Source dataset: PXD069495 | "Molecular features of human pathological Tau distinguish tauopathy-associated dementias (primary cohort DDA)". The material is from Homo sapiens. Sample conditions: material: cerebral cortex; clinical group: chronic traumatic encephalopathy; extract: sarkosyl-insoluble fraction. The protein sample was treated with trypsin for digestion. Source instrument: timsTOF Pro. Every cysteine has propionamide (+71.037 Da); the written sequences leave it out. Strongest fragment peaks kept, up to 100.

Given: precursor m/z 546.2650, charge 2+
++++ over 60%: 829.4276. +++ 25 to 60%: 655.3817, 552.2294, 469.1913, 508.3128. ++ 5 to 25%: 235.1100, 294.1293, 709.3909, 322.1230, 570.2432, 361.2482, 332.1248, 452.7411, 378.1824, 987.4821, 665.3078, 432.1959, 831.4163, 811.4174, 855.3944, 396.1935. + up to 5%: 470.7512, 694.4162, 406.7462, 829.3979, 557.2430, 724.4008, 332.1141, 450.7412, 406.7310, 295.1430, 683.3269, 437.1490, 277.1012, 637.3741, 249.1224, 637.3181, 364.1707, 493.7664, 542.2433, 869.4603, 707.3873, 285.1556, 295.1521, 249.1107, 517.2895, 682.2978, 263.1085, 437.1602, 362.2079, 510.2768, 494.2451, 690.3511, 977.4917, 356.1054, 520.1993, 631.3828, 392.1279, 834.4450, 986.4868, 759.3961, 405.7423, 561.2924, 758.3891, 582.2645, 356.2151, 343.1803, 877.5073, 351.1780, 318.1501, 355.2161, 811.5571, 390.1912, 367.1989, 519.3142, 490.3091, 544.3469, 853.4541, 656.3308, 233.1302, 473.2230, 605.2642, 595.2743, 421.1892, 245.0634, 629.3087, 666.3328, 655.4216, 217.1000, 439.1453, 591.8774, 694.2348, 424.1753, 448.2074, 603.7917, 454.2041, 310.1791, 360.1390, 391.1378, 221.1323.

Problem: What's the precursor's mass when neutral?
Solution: Applying (m/z − 1.00728) × 2 yields 1090.515 Da.

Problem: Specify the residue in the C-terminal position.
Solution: That is lysine (K).

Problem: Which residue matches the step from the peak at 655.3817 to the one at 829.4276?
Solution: The distance between the peaks is 174.0459, which fits the residue mass of cysteine (C) with propionamide, 174.0463.

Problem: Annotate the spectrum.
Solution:
* 235.1100 = a2
* 361.2482 = y3
* 362.2079 = internal-FTI
* 378.1824 = internal-FFT-H2O
* 396.1935 = internal-FFT
* 437.1490 = b3
* 469.1913 = internal-FCF
* 508.3128 = y4
* 637.3741 = y5-H2O
* 655.3817 = y5
* 811.4174 = y6-H2O
* 829.4276 = y6

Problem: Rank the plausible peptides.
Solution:
1. DFCFFTIK (confidence 0.95)